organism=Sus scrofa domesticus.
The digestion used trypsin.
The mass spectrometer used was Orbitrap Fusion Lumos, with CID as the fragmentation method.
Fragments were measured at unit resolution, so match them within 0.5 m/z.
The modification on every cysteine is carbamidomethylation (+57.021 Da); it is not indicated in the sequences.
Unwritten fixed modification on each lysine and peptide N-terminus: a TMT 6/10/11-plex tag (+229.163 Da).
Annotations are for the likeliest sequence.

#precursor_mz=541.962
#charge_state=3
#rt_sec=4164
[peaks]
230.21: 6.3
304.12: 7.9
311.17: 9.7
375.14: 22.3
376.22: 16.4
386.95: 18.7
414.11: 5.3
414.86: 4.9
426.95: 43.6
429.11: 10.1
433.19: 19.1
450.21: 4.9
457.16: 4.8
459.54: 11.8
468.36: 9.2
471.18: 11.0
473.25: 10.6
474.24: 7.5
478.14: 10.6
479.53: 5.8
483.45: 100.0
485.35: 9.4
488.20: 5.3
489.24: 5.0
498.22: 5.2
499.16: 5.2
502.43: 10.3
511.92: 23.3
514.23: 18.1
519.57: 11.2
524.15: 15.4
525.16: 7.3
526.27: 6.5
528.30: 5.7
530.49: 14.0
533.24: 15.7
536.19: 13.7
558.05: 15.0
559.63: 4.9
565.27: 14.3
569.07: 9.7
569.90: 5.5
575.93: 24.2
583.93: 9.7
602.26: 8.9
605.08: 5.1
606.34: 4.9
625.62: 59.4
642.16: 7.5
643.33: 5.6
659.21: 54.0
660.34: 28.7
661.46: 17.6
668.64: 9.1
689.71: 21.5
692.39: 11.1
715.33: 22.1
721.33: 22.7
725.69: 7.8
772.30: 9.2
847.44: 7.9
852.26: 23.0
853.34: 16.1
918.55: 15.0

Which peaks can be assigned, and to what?
y2+ +ER 304.12, y3+ +A 375.14, y4+ +I 488.20, y5+ +N 602.26, y6+ +G 659.21, y7+ +L 772.30, y7++ 386.95, y8++ +Y 468.36, y10++ +SQ 575.93, b5+ 852.26, b5++ 426.95, b6++ +L 483.45, b7++ +G 511.92, b8++ +N 569.07, b9++ +I 625.62, y4-NH3+ 471.18, a3+ 533.24, prec-H2O+++ 536.19, y6+ isotope 660.34, b5+ isotope 853.34

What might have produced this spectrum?
1) MLSQYLGNIAER [99%]

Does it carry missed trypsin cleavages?
Zero.

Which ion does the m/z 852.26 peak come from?
Ion b5+ is the peak at m/z 852.26: the first 5 residues (MLSQY), charge 1+.

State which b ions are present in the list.
b5, b6, b7, b8 and b9.

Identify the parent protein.
Collagen alpha-5(VI) chain (COL6A5, A0A8D1H7U8), residues 1366 to 1377; number of other genes with the same peptide: 12.